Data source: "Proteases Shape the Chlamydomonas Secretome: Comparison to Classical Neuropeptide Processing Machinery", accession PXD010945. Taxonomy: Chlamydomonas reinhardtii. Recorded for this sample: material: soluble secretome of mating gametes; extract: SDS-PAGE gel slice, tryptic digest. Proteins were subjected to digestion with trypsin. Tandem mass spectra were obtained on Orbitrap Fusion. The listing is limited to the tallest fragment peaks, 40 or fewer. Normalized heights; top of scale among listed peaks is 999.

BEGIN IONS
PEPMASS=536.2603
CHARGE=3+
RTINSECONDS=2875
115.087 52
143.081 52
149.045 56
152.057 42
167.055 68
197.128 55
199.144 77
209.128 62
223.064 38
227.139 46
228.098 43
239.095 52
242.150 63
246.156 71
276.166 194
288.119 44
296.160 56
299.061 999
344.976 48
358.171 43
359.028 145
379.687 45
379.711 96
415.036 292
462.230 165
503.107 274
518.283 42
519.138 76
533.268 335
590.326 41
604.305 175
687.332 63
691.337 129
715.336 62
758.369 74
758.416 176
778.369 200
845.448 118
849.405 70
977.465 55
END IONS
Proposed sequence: AAVTDATGAASSAAADTR, 75%; AAVTDATGAASSAATDAR, 25%
More than one peptide fits the precursor and some of the fragments.
Measured neutral mass: 1605.759 Da
Assignments (first sequence): 115.087 (a2), 143.081 (b2), 242.150 (b3), 276.166 (y2), 288.119 (internal TDA), 462.230 (y4), 533.268 (y5), 604.305 (y6), 687.332 (b8), 691.337 (y7), 758.369 (b9), 778.369 (y8), 849.405 (y9), 977.465 (y11)